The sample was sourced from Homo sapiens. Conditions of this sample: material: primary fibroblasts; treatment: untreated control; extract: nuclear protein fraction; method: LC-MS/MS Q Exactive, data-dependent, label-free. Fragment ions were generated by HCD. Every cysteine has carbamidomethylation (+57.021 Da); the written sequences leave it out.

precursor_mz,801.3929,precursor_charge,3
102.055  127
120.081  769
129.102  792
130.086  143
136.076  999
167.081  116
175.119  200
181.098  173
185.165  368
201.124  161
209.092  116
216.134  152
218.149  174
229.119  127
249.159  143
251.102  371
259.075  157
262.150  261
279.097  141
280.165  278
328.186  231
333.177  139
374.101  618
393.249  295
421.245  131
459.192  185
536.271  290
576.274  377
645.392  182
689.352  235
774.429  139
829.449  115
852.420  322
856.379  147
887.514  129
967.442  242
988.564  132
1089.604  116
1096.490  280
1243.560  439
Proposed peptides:
* QPVIDYIDSKFEDYLNAESR: 0.90
Mass error: +5.4 ppm
Intensity explained: 58%
Protein match: Septin-7 (SEPTIN7, Q16181)
Position in protein: 128-147
Species: Homo sapiens
Observed mass: 2401.157 Da
Order taken from the database: Q1-I7, D8-K10, N16-E18
Marked peaks:
102.06: immonium E
120.08: immonium F
136.08: immonium Y
175.12: y1
201.12: int. ID-CO
209.09: b2-NH3
216.13: int. SK
229.12: int. ID
251.10: int. DY-CO
262.15: y2
279.10: int. DY
328.19: int. VID
421.25: b4-NH3
536.27: b5-NH3
576.27: y5
689.35: y6
829.45: b7
852.42: y7
967.44: y8
1096.49: y9
1243.56: y10